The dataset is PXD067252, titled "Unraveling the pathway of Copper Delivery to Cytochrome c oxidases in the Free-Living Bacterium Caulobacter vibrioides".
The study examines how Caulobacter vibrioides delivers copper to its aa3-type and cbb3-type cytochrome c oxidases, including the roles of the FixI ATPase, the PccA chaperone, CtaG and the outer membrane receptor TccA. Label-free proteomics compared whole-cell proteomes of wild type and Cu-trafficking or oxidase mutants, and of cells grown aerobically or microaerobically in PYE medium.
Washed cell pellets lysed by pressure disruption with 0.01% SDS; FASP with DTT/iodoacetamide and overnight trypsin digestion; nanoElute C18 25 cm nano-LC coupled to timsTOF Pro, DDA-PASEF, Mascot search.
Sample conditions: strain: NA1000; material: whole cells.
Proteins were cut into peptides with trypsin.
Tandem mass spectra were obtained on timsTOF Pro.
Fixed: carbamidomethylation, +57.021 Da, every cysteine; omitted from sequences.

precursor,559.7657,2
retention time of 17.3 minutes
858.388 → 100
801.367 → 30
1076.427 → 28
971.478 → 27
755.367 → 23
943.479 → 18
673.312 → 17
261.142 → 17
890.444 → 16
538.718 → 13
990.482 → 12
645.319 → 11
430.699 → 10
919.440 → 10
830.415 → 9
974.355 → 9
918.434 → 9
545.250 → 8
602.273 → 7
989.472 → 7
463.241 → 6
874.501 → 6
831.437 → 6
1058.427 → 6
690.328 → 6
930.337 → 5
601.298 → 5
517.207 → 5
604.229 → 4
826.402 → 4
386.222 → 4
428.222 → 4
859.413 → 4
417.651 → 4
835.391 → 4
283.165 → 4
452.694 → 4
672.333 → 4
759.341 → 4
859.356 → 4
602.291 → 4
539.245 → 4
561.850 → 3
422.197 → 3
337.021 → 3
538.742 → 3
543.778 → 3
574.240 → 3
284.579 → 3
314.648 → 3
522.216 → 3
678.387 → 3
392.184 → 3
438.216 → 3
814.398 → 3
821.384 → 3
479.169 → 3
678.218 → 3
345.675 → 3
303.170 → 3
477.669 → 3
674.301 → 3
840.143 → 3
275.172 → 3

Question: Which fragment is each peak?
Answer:
858.388: b8
801.367: b7
971.478: b9
943.479: a9
673.312: b6
261.142: y2
545.250: b4
602.273: b5
392.184: b7-H2O++

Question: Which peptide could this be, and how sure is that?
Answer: VRECGAQGLE
Confidence: 99%